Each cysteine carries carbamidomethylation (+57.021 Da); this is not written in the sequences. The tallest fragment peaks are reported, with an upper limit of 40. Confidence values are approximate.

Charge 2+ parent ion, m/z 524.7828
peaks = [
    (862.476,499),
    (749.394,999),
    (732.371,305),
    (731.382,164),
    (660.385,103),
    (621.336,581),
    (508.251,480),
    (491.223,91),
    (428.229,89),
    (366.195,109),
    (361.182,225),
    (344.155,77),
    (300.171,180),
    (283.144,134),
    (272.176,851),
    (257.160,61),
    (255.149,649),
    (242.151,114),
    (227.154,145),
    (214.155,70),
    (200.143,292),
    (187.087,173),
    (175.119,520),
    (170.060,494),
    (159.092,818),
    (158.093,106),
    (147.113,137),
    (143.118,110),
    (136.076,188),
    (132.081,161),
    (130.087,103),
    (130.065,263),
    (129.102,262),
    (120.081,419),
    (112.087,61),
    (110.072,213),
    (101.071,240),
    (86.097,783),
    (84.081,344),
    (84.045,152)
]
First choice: WLQLFGER
Posterior probability: 0.99
Formula: C50H73N13O12; Calculated monoisotopic mass: 1047.5502 Da; Bond coverage: 6 of 7; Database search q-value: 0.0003; Source protein: glycogenin glucosyltransferase (M513_10866, A0A085LTJ3); Precursor neutral mass: 1047.551 Da; Order taken from the database: G6-E7
Identified fragments: imm E-H2O (84.045), imm L/I (86.097), imm Q (101.071), imm R-NH3 (112.087), imm F (120.081), y1-NH3 (158.093), imm W (159.092), y1 (175.119), internal LQ-CO (214.155), internal LQ (242.151), a2 (272.176), b2 (300.171), y3-NH3 (344.155), y3 (361.182), y6-H2O 2+ (366.195), b3 (428.229), y4-NH3 (491.223), y4 (508.251), y5 (621.336), y6-H2O (731.382), y6-NH3 (732.371), y6 (749.394), y7 (862.476)

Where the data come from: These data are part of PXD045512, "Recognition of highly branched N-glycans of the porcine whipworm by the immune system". Organism of origin: Trichuris suis. The enzyme used for digestion was trypsin. Measurements were performed with Q Exactive as the instrument.